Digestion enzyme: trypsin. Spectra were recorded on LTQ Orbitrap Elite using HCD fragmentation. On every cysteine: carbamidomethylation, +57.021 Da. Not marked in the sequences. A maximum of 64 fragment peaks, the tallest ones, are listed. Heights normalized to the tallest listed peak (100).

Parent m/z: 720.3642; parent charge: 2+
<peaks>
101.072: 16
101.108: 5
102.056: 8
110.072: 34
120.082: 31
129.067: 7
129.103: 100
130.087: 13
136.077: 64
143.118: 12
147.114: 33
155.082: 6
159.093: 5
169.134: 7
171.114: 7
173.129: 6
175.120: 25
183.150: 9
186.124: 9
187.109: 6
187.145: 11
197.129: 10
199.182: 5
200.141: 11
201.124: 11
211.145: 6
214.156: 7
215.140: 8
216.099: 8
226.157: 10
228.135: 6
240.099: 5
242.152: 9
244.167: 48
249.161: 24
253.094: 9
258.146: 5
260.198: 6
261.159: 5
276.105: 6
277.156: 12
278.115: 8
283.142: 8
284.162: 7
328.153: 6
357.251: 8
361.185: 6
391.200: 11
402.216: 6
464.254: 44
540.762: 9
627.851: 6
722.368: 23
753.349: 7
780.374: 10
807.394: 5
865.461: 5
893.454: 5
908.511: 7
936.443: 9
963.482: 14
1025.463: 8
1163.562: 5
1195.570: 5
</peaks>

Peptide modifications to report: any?
No modifications to list.

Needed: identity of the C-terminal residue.
Lysine, K.

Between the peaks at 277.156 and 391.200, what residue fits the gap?
Spacing 114.044 -> asparagine (N), residue mass 114.043.

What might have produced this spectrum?
#1 IYNLEEDVPGYK (confidence 0.90)

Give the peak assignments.
101.108 imm K | 102.056 imm E | 129.103 y1-H2O | 130.087 y1-NH3 | 136.077 imm Y | 147.114 y1 | 249.161 a2 | 277.156 b2 | 391.200 b3 | 464.254 y4 | 807.394 y7 | 936.443 y8 | 1163.562 y10

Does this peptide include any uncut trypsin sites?
The peptide contains none.

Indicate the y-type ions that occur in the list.
y1, y4, y7, y8 and y10.

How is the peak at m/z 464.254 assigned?
What appears at m/z 464.254 is y4, namely the last 4 residues (PGYK), charge 1+.